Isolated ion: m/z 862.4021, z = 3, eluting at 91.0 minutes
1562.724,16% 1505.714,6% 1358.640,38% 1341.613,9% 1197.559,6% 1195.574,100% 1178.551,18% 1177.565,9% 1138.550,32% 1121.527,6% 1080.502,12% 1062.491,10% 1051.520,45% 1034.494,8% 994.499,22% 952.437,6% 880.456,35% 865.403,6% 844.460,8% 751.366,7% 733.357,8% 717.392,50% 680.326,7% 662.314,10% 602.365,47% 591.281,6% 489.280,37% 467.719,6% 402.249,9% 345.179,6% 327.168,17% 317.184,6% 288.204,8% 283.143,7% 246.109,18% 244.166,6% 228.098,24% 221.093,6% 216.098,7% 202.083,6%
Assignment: TGSVYTAANSAGFYGSGNYDLSNLR
Match probability: 99%
Precursor error: +0.6 ppm
Share of listed intensity explained: 95%
Cleavages seen: 19 of 24
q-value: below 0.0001
Protein match: Uncharacterized protein (A0A8R2M5H8)
Protein positions: 88-112
Protein's organism: Bombyx mori
Residues the ladder does not order: T1-S3, Y5-A7, L24-R25
What each peak is:
1562.724,16% [y14] 1505.714,6% [y13] 1358.640,38% [y12] 1341.613,9% [y12-NH3] 1197.559,6% [n/a] 1195.574,100% [y11] 1178.551,18% [y11-NH3] 1177.565,9% [y11-H2O] 1138.550,32% [y10] 1121.527,6% [y10-NH3] 1080.502,12% [b12] 1062.491,10% [b12-H2O] 1051.520,45% [y9] 1034.494,8% [y9-NH3] 994.499,22% [y8] 952.437,6% [b10] 880.456,35% [y7] 865.403,6% [b9] 844.460,8% [n/a] 751.366,7% [b8] 733.357,8% [b8-H2O] 717.392,50% [y6] 680.326,7% [b7] 662.314,10% [b7-H2O] 602.365,47% [y5] 591.281,6% [b6-H2O] 489.280,37% [y4] 467.719,6% [n/a] 402.249,9% [y3] 345.179,6% [b4] 327.168,17% [b4-H2O] 317.184,6% [a4] 288.204,8% [y2] 283.143,7% [n/a] 246.109,18% [b3] 244.166,6% [n/a] 228.098,24% [b3-H2O] 221.093,6% [internal-YG] 216.098,7% [internal-SAG] 202.083,6% [internal-NS]

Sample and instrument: In terms of species, the sample is from Bombyx mori. Recorded for this sample: material: whole animal; time: pupa, day 3 post-pupation; stage: pupa. Cleavage enzyme: trypsin. For these measurements the instrument was Orbitrap Exploris 480 and fragmentation was done by HCD.